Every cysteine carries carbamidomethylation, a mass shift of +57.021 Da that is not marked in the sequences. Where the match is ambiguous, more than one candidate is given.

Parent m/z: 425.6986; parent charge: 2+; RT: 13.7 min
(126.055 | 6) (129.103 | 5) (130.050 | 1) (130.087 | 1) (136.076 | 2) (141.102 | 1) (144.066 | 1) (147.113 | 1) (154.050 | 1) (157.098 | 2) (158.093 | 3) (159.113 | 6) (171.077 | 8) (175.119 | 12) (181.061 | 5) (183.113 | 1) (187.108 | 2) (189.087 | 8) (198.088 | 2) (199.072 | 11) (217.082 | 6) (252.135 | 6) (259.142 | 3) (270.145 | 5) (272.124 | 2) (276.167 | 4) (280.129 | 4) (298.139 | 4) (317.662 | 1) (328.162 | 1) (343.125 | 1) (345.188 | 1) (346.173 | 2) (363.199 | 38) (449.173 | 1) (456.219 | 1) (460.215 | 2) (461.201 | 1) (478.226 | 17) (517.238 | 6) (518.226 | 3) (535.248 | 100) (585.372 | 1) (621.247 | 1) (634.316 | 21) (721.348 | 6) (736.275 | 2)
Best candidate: ESVGN(+0.98)STR
P(correct): 99%
Mods: deamidation on N5 | Formula: C32H55N11O16 | Mass error: -0.2 ppm | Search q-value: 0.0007 | From protein: Serine/threonine-protein phosphatase 2A activator (PTPA, Q15257) | Residues: 176-183 | Stretches of unproven order: none
Interpreted peaks: 535.248 = y5, 363.199 = y3, 634.316 = y6, 478.226 = y4, 175.119 = y1, 199.072 = b2-H2O, 189.087 = a2, 721.348 = y7, 159.113 = int. SV-CO, 517.238 = y5-H2O, 217.082 = b2, 129.103 = int. VG-CO, 298.139 = b3-H2O, 276.167 = y2, 518.226 = y5-NH3, 158.093 = y1-NH3, 259.142 = y2-NH3, 346.173 = y3-NH3, 272.124 = int. VGN(+0.98), 157.098 = int. VG, 460.215 = y4-H2O, 187.108 = int. SV, 317.662 = y6 2+, 345.188 = y3-H2O, 461.201 = y4-NH3

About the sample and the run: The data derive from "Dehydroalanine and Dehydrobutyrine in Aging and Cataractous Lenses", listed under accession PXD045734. Taxonomy: Homo sapiens. Recorded for this sample: material: lens fiber cells; extract: urea-soluble fraction. The digest was prepared with trypsin. Precursors were fragmented using HCD; instrument: Q Exactive.